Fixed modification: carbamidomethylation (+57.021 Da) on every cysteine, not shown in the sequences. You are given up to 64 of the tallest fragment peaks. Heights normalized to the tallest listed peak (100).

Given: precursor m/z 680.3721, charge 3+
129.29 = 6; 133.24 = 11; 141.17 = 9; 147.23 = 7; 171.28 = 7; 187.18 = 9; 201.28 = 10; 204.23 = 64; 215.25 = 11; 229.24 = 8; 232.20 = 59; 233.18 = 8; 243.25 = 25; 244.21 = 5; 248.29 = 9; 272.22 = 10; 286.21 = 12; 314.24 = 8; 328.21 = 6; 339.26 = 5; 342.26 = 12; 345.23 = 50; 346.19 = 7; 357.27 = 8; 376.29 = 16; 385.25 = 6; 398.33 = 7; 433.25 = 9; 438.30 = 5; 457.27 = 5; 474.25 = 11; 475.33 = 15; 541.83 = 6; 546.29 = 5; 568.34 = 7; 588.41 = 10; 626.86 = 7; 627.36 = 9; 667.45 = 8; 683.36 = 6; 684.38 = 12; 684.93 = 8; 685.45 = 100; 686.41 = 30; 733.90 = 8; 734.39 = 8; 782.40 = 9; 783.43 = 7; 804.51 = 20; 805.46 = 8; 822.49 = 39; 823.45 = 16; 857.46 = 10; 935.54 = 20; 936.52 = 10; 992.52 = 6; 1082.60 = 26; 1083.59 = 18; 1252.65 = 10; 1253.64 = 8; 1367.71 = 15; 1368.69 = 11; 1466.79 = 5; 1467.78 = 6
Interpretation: CALEVVDGLFLHPLVGATK
ID confidence: 99%
Other candidates: none
Formula: C93H151N23O26S | Calculated mass: 2038.0921 Da | Precursor error: +1.1 ppm | Matched intensity: 70% | Bonds covered: 15 of 18 | Protein match: Sulfate adenylyltransferase (sat, Q111K4) | Measured neutral mass: 2038.094 Da
Annotation: {"a1": 133.24, "y1": 147.23, "a2": 204.23, "b2": 232.20, "y2": 248.29, "b3": 345.23, "y4": 376.29, "b4": 474.25, "y5": 475.33, "y10^2": 541.83, "y6": 588.41, "y12^2": 626.86, "y7-18": 667.45, "y13^2": 684.38, "y7": 685.45, "y7 13C": 686.41, "y14^2": 733.90, "y8-18": 804.51, "y8-18 13C": 805.46, "y8": 822.49, "y8 13C": 823.45, "y9": 935.54, "y9 13C": 936.52, "y10": 1082.60, "y10 13C": 1083.59, "y12": 1252.65, "y12 13C": 1253.64, "y13": 1367.71, "y13 13C": 1368.69, "y14": 1466.79, "y14 13C": 1467.78}

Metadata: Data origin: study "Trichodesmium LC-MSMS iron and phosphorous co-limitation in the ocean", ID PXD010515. Sample origin: Trichodesmium erythraeum IMS101. Cleaved with trypsin. Acquired on Orbitrap Fusion. MS2 resolution: low (0.5 m/z tolerance).